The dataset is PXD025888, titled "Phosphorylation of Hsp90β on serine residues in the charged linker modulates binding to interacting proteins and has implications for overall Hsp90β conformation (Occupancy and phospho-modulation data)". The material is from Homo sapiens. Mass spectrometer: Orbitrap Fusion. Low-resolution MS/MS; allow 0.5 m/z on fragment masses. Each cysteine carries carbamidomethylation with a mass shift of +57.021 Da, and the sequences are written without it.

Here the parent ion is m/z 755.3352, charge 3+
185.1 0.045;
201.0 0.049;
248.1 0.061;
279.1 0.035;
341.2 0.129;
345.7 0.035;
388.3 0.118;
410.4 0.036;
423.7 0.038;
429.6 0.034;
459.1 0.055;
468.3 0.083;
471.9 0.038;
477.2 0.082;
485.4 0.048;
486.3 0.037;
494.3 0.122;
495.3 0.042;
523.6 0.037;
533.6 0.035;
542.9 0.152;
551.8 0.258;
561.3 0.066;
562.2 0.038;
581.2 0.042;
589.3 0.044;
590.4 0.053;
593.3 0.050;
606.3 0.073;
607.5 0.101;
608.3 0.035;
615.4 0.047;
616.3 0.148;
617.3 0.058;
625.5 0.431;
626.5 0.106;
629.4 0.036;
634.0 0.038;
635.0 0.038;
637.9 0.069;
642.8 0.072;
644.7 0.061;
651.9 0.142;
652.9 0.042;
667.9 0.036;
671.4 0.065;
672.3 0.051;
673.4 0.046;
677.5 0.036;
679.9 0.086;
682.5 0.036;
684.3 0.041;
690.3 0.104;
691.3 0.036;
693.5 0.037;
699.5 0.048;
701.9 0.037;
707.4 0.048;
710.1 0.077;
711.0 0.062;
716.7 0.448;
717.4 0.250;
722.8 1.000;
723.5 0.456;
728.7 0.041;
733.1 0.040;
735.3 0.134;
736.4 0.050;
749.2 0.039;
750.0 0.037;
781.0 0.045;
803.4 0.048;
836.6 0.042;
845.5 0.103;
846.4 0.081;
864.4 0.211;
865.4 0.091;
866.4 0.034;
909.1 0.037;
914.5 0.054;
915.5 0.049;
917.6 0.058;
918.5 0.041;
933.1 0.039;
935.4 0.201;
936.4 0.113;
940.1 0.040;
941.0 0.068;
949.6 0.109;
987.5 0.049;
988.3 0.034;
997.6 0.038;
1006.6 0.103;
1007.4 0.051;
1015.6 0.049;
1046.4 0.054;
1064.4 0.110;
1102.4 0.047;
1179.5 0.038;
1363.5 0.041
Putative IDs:
#1 ER(+10)EK(+8)EIS(ph)DDEAEEEK(+8)GEK(+8) (99%)
Calculated mass: 2262.9831 Da
Mass error: +0.3 ppm
Share of listed intensity explained: 46%
Bonds covered: 10 of 17
Protein: Heat shock protein HSP 90-beta (HSP90AB1, P08238)
Organism: Homo sapiens
Residues whose order the peaks leave open: E1-K4, I6-D8, G16-K18
Explained peaks:
341.2	y_3 +GEK(+8)
477.2	y_4 +K(+8)
606.3	y_5 +E
735.3	y_6 +E
864.4	y_7 +E
935.4	y_8 +A
468.3	y_8 2+
1064.4	y_9 +E
1179.5	y_10 +D
561.3	b_4
690.3	b_5 +E
1363.5	y_12-H3PO4
279.1	b_2-NH3
987.5	b_8-H3PO4
494.3	b_8-H3PO4 2+
1102.4	b_9-H3PO4
551.8	b_9-H3PO4 2+
616.3	b_10-H3PO4 2+
651.9	b_11-H3PO4 2+
716.7	b_12-H3PO4 2+
845.5	b_14-H3PO4 2+
1006.6	b_17-H3PO4 2+
722.8	p-H3PO4 3+
691.3	b_5 isotope
736.4	y_6 isotope
865.4	y_7 isotope
936.4	y_8 isotope
988.3	b_8-H3PO4 isotope